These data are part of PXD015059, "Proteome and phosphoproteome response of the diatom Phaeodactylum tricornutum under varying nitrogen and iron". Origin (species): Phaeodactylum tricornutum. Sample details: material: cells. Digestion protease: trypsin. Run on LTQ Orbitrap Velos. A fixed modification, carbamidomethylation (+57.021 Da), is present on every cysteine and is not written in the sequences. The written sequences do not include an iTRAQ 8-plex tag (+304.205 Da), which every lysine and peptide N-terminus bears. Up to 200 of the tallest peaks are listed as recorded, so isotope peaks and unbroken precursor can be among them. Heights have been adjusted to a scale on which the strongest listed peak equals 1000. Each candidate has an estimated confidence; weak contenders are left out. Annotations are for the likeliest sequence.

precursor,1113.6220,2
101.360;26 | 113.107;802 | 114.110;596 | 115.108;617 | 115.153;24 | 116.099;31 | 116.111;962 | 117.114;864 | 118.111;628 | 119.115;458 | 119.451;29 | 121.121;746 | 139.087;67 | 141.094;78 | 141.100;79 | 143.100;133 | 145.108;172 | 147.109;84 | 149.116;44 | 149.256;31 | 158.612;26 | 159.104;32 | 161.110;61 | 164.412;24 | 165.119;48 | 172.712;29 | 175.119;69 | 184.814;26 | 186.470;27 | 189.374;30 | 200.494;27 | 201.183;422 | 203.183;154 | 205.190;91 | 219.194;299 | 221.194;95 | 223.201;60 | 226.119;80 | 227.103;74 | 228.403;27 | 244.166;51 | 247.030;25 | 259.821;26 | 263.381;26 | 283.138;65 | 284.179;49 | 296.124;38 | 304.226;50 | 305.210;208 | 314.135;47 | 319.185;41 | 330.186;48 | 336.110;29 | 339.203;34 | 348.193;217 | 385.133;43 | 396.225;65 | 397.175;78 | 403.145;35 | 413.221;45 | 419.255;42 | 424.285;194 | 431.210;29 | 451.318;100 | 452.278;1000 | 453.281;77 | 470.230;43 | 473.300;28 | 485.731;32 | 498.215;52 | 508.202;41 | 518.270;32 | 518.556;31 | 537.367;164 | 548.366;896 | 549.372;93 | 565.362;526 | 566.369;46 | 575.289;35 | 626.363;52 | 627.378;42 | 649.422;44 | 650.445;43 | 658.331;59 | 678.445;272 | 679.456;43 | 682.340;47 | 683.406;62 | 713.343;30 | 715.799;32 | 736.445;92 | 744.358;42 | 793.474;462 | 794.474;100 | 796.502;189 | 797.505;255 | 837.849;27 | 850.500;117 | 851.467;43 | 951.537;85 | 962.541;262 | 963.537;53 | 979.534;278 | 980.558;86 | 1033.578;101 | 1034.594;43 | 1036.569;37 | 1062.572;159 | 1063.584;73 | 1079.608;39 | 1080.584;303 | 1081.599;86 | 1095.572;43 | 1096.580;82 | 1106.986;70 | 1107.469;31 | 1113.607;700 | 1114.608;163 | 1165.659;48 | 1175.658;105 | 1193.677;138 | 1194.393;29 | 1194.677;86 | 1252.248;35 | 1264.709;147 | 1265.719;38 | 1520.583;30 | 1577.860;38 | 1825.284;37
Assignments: 113.107 is tag reporter, 114.110 is tag reporter, 115.108 is tag reporter, 116.111 is tag reporter, 117.114 is tag reporter, 118.111 is tag reporter, 119.115 is tag reporter, 121.121 is tag reporter, 227.103 is internal PE, 296.124 is internal PES-H2O, 305.210 is whole tag, 314.135 is internal PES, 403.145 is internal DGET, 424.285 is a1, 451.318 is y1, 452.278 is b1, 453.281 is b1+i, 537.367 is a2, 548.366 is y2, 549.372 is y2+i, 565.362 is b2, 566.369 is b2+i, 649.422 is y3, 650.445 is a3, 678.445 is b3, 736.445 is y4, 793.474 is b4, 794.474 is b4+i, 850.500 is b5, 951.537 is a6, 962.541 is y6, 963.537 is y6+i, 979.534 is b6, 1033.578 is y7, 1062.572 is b7-H2O, 1063.584 is b7-H2O+i, 1080.584 is b7, 1175.658 is b8-H2O, 1193.677 is b8, 1194.677 is b8+i, 1264.709 is b9, 1265.719 is b9+i
Assignment: FLLDGETIAPESTPK
How sure: confident, 99%
Molecular formula: C87[13C]14H164N22[15N]2O31 | Calculated mass: 2225.2405 Da | Mass error: -5.0 ppm | Bond coverage: 13 of 14 | Organism: Phaeodactylum tricornutum | Observed mass: 2225.229 Da | Order not shown by the fragments: P10-E11